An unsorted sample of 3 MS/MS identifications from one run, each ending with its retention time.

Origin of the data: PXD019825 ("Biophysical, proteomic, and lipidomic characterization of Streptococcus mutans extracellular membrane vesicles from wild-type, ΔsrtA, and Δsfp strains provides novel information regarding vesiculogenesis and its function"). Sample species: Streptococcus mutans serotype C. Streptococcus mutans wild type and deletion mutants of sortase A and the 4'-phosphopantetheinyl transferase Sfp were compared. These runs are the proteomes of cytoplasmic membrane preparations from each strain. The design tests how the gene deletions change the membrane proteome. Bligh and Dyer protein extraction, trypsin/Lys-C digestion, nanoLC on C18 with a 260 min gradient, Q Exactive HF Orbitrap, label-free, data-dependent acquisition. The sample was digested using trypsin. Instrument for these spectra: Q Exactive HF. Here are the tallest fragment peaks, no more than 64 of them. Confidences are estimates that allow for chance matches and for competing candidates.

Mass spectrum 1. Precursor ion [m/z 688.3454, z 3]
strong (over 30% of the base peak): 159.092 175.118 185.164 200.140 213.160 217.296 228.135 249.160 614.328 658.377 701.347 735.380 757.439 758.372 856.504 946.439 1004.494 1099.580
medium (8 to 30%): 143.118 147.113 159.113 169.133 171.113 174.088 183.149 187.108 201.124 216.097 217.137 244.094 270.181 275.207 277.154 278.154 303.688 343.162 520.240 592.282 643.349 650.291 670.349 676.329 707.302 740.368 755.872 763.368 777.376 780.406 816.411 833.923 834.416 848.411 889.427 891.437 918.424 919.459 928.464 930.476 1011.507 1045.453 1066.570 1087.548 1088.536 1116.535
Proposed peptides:
  NLTKEDFVGIGMGSPGAVDR | secure
Peak annotations: y1 +R = 175.12 | y6 = 614.33 | y8 +GS = 758.37 | y9 +M = 889.43 | y10 +G = 946.44 | y12 +GI = 1116.54 | b2 +NL = 228.14 | b6 = 701.35 | b7 +F = 848.41 | b9 +VG = 1004.49 | y8-H2O = 740.37 | b10-H2O = 1099.58 | a2 = 200.14 | internal VGI = 270.18 | internal GAVD = 343.16 | internal KEDF = 520.24
RT (min): 68.1

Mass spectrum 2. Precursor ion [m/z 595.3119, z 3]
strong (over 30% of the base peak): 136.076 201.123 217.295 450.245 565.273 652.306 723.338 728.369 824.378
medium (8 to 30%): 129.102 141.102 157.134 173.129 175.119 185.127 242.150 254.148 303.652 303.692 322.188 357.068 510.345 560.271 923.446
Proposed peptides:
  IASLFTEVVTASN(+0.98)GFAR | secure
Peak annotations: y1 +R = 175.12 | y4 +GFA = 450.25 | y5 +N(+0.98) = 565.27 | y6 +S = 652.31 | y7 +A = 723.34 | y8 +T = 824.38 | y9 +V = 923.45 | b2 +IA = 185.13 | b3-H2O = 254.15 | a2 = 157.13 | internal SL-CO = 173.13 | internal SL = 201.12
RT (min): 105.2

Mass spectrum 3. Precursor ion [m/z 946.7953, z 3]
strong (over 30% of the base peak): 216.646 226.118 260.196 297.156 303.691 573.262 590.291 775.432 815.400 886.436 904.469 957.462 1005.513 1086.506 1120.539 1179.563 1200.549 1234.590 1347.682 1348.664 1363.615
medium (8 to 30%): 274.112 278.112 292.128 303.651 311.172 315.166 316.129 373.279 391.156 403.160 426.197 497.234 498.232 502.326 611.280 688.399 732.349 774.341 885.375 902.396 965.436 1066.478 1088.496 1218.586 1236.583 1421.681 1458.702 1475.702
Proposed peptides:
  KAN(+0.98)FQPQAAENYQLNDTESWEIIK | probable
  KANFQ(+0.98)PQAAENYQLNDTESWEIIK | outside chance
Peak annotations (top candidate): y2 +IK = 260.20 | y3 +I = 373.28 | y4 +E = 502.33 | y5 +W = 688.40 | y6 +S = 775.43 | y7 +E = 904.47 | y8 +T = 1005.51 | y9 +D = 1120.54 | y10 +N = 1234.59 | y11 +L = 1347.68 | y12 +Q = 1475.70 | b3 +KAN(+0.98) = 315.17 | b5 +FQ = 590.29 | b7 +PQ = 815.40 | b8 +A = 886.44 | b9 +A = 957.46 | b10 +E = 1086.51 | b11 +N = 1200.55 | b12 +Y = 1363.62 | y12-NH3 = 1458.70 | b3-H2O = 297.16 | b5-NH3 = 573.26 | internal QP = 226.12 | internal NY = 278.11 | internal YQ = 292.13 | internal WE = 316.13 | internal N(+0.98)FQ = 391.16 | internal ESW = 403.16 | internal PQAAE = 497.23 | internal PQAAEN = 611.28
RT (min): 85.4